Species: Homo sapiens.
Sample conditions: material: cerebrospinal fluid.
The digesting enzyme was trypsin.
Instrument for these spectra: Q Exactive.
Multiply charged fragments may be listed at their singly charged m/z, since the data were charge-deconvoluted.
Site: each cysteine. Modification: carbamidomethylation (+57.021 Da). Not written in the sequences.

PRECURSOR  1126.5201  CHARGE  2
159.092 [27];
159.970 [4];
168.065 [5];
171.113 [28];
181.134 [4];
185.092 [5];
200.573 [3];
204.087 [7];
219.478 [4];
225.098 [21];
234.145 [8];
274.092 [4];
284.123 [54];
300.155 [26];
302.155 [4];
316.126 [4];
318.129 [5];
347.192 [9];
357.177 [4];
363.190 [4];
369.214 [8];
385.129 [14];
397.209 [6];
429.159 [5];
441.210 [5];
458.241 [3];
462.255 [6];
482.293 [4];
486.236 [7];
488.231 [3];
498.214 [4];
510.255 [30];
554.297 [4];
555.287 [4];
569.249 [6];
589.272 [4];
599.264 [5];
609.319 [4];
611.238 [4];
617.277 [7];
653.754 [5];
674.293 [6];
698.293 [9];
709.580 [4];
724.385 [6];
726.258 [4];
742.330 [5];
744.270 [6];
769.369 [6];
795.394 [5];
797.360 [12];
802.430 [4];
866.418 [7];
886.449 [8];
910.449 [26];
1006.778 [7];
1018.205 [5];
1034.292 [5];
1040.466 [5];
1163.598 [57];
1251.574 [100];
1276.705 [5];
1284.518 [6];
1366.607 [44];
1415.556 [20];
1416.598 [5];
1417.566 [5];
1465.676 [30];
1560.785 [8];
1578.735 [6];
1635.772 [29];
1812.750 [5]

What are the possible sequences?
GLEWMGLVDPEDGETIYAEK
Match probability: 0.99

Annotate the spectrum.
347.192: y(3), 510.255: y(4), 724.385: y(6), 910.449: y(8), 1251.574: y(11), 1366.607: y(12), 1465.676: y(13), 1578.735: y(14), 1635.772: y(15), 171.113: b(2), 300.155: b(3), 486.236: b(4), 617.277: b(5), 674.293: b(6), 886.449: b(8), 569.249: y(10)-NH3²⁺, 599.264: b(5)-H2O, 769.369: b(7)-H2O, 458.241: a(4), 302.155: int(MGL), 316.126: int(EW), 318.129: int(WM), 488.231: int(WMGL), 159.092: immonium W

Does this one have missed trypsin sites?
No missed cleavages.